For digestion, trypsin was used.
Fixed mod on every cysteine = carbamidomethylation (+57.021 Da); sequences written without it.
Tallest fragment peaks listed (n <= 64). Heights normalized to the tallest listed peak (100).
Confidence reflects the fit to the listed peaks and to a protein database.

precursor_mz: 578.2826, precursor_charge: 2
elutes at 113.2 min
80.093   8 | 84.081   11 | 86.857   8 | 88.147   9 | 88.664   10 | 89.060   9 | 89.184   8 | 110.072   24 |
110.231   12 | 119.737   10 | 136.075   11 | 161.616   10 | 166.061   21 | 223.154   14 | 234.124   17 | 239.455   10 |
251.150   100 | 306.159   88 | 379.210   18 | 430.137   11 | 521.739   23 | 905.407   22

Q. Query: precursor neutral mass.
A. The calculation (m/z − 1.00728) × 2 returns 1154.551 Da.

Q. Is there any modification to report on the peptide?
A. No, there is none to report.

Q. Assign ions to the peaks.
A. 306.159: y2 +MR; 905.407: y7; 521.739: y8(2+) +H; 251.150: b2 +LH; 379.210: b3 +Q; 223.154: a2; 110.072: H immonium

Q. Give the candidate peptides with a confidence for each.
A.
* LHQQLDDMR (confidence 99%)

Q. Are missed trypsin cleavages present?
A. None.

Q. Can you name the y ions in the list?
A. y2, y7 and y8.